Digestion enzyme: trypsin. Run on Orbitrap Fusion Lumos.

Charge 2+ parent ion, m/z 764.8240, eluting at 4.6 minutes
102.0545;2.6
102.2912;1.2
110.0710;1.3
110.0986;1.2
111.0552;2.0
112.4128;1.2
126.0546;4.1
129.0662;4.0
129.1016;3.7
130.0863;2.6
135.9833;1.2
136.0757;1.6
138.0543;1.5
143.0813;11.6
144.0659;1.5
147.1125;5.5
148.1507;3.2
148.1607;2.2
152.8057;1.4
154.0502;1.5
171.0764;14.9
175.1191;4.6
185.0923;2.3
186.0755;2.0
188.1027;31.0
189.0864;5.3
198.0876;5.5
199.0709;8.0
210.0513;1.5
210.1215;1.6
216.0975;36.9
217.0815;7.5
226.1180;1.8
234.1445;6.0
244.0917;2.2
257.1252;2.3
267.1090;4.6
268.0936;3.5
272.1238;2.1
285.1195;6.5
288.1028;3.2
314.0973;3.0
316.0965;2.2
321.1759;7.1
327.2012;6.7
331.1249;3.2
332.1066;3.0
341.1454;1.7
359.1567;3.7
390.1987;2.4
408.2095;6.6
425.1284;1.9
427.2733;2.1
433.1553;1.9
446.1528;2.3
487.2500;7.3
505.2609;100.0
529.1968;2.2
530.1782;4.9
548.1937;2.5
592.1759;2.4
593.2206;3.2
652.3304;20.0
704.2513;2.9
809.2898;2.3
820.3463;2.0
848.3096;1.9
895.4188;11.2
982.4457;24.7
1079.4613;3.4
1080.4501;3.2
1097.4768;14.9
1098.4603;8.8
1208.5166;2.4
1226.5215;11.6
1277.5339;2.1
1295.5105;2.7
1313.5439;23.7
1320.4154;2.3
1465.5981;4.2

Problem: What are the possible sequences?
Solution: {"NTSEDSENFPSSSK": "confident, 99%"}

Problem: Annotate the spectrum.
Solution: {"y1": 147.1125, "y2": 234.1445, "y3": 321.1759, "y4": 408.2095, "y5": 505.2609, "y6": 652.3304, "y8": 895.4188, "y9": 982.4457, "y10": 1097.4768, "y11": 1226.5215, "y12": 1313.5439, "b2": 216.0975, "b12": 1295.5105, "y1-H2O": 129.1016, "y1-NH3": 130.0863, "y4-H2O": 390.1987, "y5-H2O": 487.2500, "y10-H2O": 1079.4613, "y10-NH3": 1080.4501, "y11-H2O": 1208.5166, "b2-H2O": 198.0876, "b2-NH3": 199.0709, "b3-H2O": 285.1195, "b5-NH3": 530.1782, "a2": 188.1027, "int. TS-H2O": 171.0764, "int. PS": 185.0923, "int. TS": 189.0864, "int. SE": 217.0815, "int. EN": 244.0917, "int. PSS": 272.1238, "int. SED-H2O": 314.0973, "int. SEN": 331.1249, "int. SED": 332.1066, "int. PSSS": 359.1567, "int. TSED": 433.1553, "int. DSEN": 446.1528, "immonium E": 102.0545}

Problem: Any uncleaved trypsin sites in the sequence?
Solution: There are none.

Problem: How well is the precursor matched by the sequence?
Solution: With a calculated m/z of 764.8235, the error comes to +0.6 ppm.

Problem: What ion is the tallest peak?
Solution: m/z 505.2609 is due to y5, that is, the last 5 residues (PSSSK), charge 1+.

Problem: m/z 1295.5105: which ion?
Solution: The ion b12 gives the peak at m/z 1295.5105; it corresponds to the first 12 residues (NTSEDSENFPSS), charge 1+.